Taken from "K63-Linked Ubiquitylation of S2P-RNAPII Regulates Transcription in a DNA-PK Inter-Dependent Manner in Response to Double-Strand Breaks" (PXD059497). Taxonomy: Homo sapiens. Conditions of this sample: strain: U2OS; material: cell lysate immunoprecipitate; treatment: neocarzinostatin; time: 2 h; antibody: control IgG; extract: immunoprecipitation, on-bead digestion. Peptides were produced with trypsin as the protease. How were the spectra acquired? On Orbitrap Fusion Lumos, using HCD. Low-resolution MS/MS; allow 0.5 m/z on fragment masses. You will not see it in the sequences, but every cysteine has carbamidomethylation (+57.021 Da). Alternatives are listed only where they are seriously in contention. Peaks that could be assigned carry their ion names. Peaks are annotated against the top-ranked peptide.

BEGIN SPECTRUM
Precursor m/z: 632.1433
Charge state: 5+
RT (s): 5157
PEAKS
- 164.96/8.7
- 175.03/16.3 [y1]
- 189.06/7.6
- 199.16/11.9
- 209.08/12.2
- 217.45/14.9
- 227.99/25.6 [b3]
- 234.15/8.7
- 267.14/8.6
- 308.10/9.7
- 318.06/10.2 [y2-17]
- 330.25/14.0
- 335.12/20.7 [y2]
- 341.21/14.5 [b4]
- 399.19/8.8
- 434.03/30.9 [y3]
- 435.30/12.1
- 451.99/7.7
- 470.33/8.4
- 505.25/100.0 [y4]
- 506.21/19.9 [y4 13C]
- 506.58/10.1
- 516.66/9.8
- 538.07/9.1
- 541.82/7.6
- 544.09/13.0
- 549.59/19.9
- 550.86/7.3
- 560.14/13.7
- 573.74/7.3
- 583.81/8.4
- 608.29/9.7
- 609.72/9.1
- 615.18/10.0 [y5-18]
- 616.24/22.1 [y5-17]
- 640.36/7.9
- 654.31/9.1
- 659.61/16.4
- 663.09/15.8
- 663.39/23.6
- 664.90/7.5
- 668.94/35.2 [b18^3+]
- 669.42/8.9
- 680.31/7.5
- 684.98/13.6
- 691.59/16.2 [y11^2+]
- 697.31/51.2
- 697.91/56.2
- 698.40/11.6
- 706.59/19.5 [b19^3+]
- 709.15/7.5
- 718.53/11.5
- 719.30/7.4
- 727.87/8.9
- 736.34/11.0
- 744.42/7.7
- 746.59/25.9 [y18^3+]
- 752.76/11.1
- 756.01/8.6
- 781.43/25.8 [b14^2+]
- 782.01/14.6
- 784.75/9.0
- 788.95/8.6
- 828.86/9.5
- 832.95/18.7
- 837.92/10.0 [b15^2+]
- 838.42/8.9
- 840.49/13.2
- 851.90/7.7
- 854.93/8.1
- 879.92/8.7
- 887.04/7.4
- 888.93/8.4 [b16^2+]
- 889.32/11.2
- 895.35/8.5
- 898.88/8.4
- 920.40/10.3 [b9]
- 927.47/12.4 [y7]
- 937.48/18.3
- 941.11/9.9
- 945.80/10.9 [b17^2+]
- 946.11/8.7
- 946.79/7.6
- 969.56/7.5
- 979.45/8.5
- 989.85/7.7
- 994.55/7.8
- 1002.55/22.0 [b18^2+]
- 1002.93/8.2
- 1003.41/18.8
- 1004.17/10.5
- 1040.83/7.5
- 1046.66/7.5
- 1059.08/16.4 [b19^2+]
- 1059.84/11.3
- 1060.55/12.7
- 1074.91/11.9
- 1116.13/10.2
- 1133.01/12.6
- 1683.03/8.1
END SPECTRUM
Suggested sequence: AGVLAHLEEERDLKITDIIIFFQAVCR (prob. 99%)
Calculated mass: 3155.6801 Da; Explained intensity: 35%; Bonds covered: 14 of 26; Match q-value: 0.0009; From protein: Myosin-10 (MYH10, P35580); Taxon: Homo sapiens; Order taken from the database: A1-V3, A5-E9, E10-K14, F21-Q23